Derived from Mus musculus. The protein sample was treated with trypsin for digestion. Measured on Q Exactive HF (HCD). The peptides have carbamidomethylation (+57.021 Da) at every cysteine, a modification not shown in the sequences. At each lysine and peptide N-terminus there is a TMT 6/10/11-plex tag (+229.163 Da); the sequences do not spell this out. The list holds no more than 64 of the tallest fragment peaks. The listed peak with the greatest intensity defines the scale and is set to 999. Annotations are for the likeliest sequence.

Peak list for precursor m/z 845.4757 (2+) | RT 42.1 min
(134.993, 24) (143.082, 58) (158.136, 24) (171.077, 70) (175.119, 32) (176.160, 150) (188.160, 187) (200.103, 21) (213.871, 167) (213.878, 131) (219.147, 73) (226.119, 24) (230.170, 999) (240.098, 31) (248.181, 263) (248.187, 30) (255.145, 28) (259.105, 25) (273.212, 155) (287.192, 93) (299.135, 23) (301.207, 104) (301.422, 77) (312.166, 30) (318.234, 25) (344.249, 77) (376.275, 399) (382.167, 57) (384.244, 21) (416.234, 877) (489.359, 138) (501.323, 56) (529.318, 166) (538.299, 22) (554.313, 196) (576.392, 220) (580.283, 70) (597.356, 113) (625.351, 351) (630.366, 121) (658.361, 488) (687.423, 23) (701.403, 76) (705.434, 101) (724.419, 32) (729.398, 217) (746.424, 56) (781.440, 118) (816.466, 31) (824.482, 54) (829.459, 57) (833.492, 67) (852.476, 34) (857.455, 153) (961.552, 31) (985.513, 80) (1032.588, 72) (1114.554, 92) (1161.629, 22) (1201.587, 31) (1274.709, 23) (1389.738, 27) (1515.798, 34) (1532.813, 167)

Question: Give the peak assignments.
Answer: [(376.28, "y1 +K"), (489.36, "y2 +L"), (576.39, "y3 +S"), (705.43, "y4 +E"), (833.49, "y5 +Q"), (961.55, "y6 +Q"), (1032.59, "y7 +A"), (1161.63, "y8 +E"), (1274.71, "y9 +L"), (1389.74, "y10 +D"), (301.21, "b1 +A"), (416.23, "b2 +D"), (529.32, "b3 +L"), (658.36, "b4 +E"), (729.40, "b5 +A"), (857.46, "b6 +Q"), (985.51, "b7 +Q"), (1114.55, "b8 +E"), (1201.59, "b9 +S"), (687.42, "y4-H2O"), (816.47, "y5-NH3"), (273.21, "a1"), (501.32, "a3"), (630.37, "a4"), (701.40, "a5"), (829.46, "a6"), (200.10, "internal AQ"), (230.17, "intact tag")]

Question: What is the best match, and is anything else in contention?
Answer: {"ADLEAQQESLK": "99%"}